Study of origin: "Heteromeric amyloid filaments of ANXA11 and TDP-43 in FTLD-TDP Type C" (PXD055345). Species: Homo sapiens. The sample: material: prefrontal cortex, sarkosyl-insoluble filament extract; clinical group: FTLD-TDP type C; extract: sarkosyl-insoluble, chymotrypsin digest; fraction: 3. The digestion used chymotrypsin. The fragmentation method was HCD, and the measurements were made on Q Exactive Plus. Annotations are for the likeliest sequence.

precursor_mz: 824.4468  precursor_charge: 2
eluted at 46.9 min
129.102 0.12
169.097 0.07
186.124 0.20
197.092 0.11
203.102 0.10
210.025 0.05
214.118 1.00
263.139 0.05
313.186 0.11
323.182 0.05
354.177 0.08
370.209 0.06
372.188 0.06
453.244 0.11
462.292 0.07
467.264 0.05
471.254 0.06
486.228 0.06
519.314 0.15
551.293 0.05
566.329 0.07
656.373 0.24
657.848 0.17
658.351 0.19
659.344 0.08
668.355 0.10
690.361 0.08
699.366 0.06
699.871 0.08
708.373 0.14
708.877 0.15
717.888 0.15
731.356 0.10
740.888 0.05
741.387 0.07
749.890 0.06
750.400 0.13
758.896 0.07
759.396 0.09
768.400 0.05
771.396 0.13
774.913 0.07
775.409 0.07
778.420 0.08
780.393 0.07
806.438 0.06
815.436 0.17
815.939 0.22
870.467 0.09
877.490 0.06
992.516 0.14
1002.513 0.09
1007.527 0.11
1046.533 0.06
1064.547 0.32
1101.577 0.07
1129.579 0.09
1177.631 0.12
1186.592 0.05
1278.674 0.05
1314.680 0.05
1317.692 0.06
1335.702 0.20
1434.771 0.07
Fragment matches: {"462.292": "y4", "519.314": "y5", "656.373": "y6", "771.396": "y7", "870.467": "y8", "1007.527": "y9", "1064.547": "y10", "1177.631": "y11", "1278.674": "y12", "1335.702": "y13", "668.355": "y13^2+", "1434.771": "y14", "717.888": "y14^2+", "774.913": "y15^2+", "214.118": "b2", "313.186": "b3", "370.209": "b4", "471.254": "b5", "778.420": "b8", "877.490": "b9", "992.516": "b10", "1129.579": "b11", "1186.592": "b12", "1314.680": "b13", "657.848": "b13^2+", "708.373": "b14^2+", "758.896": "b15^2+", "1046.533": "y10-H2O", "1317.692": "y13-H2O", "659.344": "y13-H2O^2+", "708.877": "y14-H2O^2+", "197.092": "b2-NH3", "453.244": "b5-H2O", "566.329": "b6-H2O", "699.366": "b14-H2O^2+", "749.890": "b15-H2O^2+", "186.124": "a2", "1101.577": "a11", "815.436": "p-H2O^2+", "203.102": "internal-TT", "323.182": "internal-HGK", "372.188": "internal-NVGT", "658.351": "b13^2+ iso1", "699.871": "b14-H2O^2+ iso1", "759.396": "b15^2+ iso1", "775.409": "y15^2+ iso1", "815.939": "p-H2O^2+ iso1"}
Matches:
  VNVGTIGHVDHGKTTL (99%)
Calculated mass: 1646.8740 Da
Backbone bonds with an ion: 15 of 15
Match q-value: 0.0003
Protein: Elongation factor Tu, mitochondrial (TUFM, P49411)
Location: 61-76
Precursor neutral mass: 1646.879 Da
Peptide ends: one end was not made by the enzyme